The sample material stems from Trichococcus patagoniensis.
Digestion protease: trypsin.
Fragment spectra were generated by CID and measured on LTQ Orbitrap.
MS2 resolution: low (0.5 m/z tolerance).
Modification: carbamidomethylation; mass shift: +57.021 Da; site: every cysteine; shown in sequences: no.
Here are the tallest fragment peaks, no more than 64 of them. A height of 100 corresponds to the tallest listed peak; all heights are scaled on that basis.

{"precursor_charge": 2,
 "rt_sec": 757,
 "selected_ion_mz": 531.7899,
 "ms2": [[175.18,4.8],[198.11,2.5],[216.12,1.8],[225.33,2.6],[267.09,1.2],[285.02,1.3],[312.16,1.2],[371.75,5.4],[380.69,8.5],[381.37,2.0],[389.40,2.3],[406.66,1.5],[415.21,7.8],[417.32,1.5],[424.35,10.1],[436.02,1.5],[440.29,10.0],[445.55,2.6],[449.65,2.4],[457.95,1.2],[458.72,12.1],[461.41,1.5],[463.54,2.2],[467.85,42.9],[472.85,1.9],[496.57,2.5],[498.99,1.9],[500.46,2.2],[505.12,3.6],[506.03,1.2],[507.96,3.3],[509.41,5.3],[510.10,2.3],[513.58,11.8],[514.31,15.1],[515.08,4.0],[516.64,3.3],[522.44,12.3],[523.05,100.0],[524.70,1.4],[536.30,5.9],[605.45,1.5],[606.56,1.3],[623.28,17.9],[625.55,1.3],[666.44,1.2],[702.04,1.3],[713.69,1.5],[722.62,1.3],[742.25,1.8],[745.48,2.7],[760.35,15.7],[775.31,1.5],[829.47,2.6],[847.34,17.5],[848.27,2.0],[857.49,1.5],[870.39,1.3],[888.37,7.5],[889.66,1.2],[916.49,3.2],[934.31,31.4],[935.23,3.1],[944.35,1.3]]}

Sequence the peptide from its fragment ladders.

Precursor (2+) at m/z 531.7899: neutral mass 1061.565 Da.

y-ion ladder, read starting at the C-terminus, from H2O plus a proton (19.018):
y1 175.18: +156.16 = R
y 536.30: +361.12 = a stretch of undetermined residues
y 623.28: +86.98 = S
y 760.35: +137.07 = H
y 847.34: +86.99 = S
y 934.31: +86.97 = S
Between the last y ion and the whole peptide (MH+): 128.26 = K/Q

b series read N-terminus first; origin at a proton (1.007):
b 440.29: +439.28 = a stretch of undetermined residues
b 888.37: +448.08 = a stretch of undetermined residues
Taking water and the last b ion from MH+ leaves 156.19 = R

So far the sequence reads (K/Q)SSHS[gap 361.12]R, with masses in place of the unread parts.

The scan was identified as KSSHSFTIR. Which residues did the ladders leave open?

The gap of 361.12 is FTI, calculated 361.200.
Peptide mass: 1061.562 Da (calculated).

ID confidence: 99%
Peak assignments: 175.18: y1 | 536.30: y4 | 623.28: y5 | 760.35: y6 | 380.69: y6++ | 847.34: y7 | 424.35: y7++ | 934.31: y8 | 467.85: y8++ | 440.29: b4 | 888.37: b8 | 829.47: y7-H2O | 916.49: y8-H2O | 458.72: y8-H2O++ | 198.11: b2-H2O | 510.10: b5-NH3 | 523.05: prec-H2O++ | 848.27: y7 M+1 | 935.23: y8 M+1